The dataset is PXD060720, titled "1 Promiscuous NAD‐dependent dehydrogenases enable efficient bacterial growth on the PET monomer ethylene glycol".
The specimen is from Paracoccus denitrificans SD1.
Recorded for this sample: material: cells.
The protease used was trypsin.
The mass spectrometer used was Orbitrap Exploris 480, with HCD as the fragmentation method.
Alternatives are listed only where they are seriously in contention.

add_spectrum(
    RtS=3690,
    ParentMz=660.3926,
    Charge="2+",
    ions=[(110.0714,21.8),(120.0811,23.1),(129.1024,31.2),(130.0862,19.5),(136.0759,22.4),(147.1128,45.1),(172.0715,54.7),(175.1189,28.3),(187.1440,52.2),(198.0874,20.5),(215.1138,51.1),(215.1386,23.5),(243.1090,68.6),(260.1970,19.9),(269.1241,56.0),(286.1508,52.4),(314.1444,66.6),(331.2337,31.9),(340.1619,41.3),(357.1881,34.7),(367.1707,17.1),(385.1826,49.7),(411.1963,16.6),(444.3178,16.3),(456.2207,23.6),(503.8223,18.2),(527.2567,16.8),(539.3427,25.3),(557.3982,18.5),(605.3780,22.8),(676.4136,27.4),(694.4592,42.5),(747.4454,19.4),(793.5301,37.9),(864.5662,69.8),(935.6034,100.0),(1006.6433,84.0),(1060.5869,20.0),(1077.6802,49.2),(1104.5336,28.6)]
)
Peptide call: GGGAAAAAVHLIALK
Confidence: secure, 99%
Mods: none
Calculated mass: 1318.7721 Da
Error: -1.1 ppm
Matched intensity: 74%
Bond coverage: 12 of 14
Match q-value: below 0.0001
Protein match: 6,7-dimethyl-8-ribityllumazine synthase (ribH, A1B2B0)
Protein's organism: Paracoccus denitrificans
Neutral mass: 1318.771 Da
Residues the ladder does not order: none
Annotation:
y1 +K	147.1128
y2 +L	260.1970
y3 +A	331.2337
y4 +I	444.3178
y5 +L	557.3982
y6 +H	694.4592
y7 +V	793.5301
y8 +A	864.5662
y9 +A	935.6034
y10 +A	1006.6433
y10^2	503.8223
y11 +A	1077.6802
y11^2	539.3427
b3 +GGG	172.0715
b4 +A	243.1090
b5 +A	314.1444
b6 +A	385.1826
b7 +A	456.2207
b8 +A	527.2567
b13	1060.5869
y1-18	129.1024
y1-17	130.0862
b6-18	367.1707
a4	215.1138
a5	286.1508
a6	357.1881
imm(H)	110.0714